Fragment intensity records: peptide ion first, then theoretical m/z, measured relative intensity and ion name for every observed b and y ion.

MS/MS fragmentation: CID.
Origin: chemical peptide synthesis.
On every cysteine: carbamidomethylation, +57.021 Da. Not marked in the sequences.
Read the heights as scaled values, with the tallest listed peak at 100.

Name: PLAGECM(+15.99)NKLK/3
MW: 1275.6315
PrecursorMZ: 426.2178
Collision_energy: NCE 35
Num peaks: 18
130.602 3 y2 2+
147.113 4 y1
211.144 13 b2
260.197 3 y2
282.181 4 b3
388.292 2 y3
405.204 87 y6 2+
468.245 7 b5
469.725 3 y7 2+
498.236 15 y8 2+
502.335 18 y4
509.228 2 b9 2+
533.755 100 y9 2+
565.770 8 b10 2+
590.297 57 y10 2+
628.276 1 b6
649.370 2 y5
809.401 1 y6

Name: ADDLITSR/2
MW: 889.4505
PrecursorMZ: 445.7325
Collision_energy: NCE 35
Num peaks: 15
175.119 8 y1
187.071 8 b2
262.151 12 y2
302.098 18 b3
352.701 4 y6 2+
363.199 100 y3
410.214 6 y7 2+
415.182 50 b4
476.283 84 y4
528.266 51 b5
589.367 19 y5
629.314 9 b6
704.394 27 y6
716.346 2 b7
819.421 1 y7

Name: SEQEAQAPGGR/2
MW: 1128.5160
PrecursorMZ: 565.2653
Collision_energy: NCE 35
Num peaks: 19
217.082 4 b2
232.140 2 y2
289.162 2 y3
328.677 2 y7 2+
345.140 5 b3
386.215 85 y4
457.252 100 y5
474.183 13 b4
521.749 3 y10 2+
545.220 21 b5
585.310 27 y6
656.347 23 y7
673.279 30 b6
744.316 56 b7
785.390 17 y8
841.369 2 b8
898.390 2 b9
913.449 5 y9
955.412 1 b10

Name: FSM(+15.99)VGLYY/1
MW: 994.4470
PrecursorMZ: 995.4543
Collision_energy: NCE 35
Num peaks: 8
382.143 3 b3
458.229 2 y3
481.212 5 b4
538.233 3 b5
614.318 8 y5
651.317 33 b6
761.354 6 y6
814.380 100 b7

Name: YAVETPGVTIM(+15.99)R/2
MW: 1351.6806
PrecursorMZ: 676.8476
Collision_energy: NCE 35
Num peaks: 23
235.108 6 b2
322.154 1 y2
334.176 6 b3
395.218 2 y7 2+
435.238 6 y3
445.742 2 y8 2+
463.219 9 b4
536.286 25 y4
559.797 15 y10 2+
564.266 26 b5
595.316 1 y11 2+
635.354 2 y5
661.319 2 b6
692.376 4 y6
718.341 1 b7
789.429 100 y7
817.409 13 b8
890.476 31 y8
918.457 2 b9
1019.519 21 y9
1031.541 1 b10
1118.587 5 y10
1178.576 1 b11

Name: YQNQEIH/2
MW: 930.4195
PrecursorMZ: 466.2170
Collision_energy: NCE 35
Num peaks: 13
156.077 8 y1
263.635 1 y4 2+
269.161 11 y2
292.129 47 b2
384.685 7 y6 2+
398.203 6 y3
406.172 3 b3
526.262 6 y4
534.231 4 b4
640.305 100 y5
663.273 7 b5
768.363 3 y6
776.357 6 b6

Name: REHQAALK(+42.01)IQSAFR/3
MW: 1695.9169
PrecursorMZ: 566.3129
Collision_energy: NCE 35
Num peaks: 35
175.119 2 y1
240.632 4 y4 2+
276.138 10 b4 2+
286.151 5 b2
304.661 3 y5 2+
311.656 15 b5 2+
322.187 14 y2
347.175 21 b6 2+
361.203 9 y6 2+
393.224 10 y3
403.717 9 b7 2+
423.210 8 b3
446.256 11 y7 2+
480.257 63 y4
488.770 100 b8 2+
502.798 12 y8 2+
538.317 11 y9 2+
545.312 70 b9 2+
551.268 7 b4
573.835 1 y10 2+
608.315 51 y5
609.341 41 b10 2+
622.306 4 b5
637.864 2 y11 2+
652.857 18 b11 2+
688.376 15 b12 2+
693.343 17 b6
721.399 46 y6
761.910 14 b13 2+
806.427 15 b7
891.505 15 y7
976.532 7 b8
1004.589 7 y8
1075.626 3 y9
1089.616 3 b9

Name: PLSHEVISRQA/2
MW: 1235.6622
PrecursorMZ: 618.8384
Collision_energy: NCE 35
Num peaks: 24
211.144 2 b2
218.114 2 y2
287.669 1 y5 2+
298.176 2 b3
332.177 1 b6 2+
374.215 4 y3
401.725 4 y7 2+
432.235 1 b8 2+
435.235 6 b4
461.247 15 y4
470.254 9 y8 2+
510.285 14 b9 2+
513.770 21 y9 2+
564.278 4 b5
570.312 11 y10 2+
574.331 100 y5
663.346 8 b6
673.399 20 y6
776.430 8 b7
802.442 20 y7
863.462 5 b8
939.501 8 y8
1019.563 8 b9
1026.533 8 y9

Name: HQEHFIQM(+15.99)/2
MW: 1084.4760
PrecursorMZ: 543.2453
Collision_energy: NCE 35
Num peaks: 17
166.053 11 y1
266.125 6 b2
294.112 24 y2
340.151 6 b5 2+
395.167 4 b3
396.693 7 b6 2+
407.196 12 y3
460.722 100 b7 2+
474.716 2 y7 2+
532.226 15 b4
554.264 6 y4
679.295 24 b5
691.323 4 y5
792.379 62 b6
820.366 5 y6
920.437 34 b7
948.424 5 y7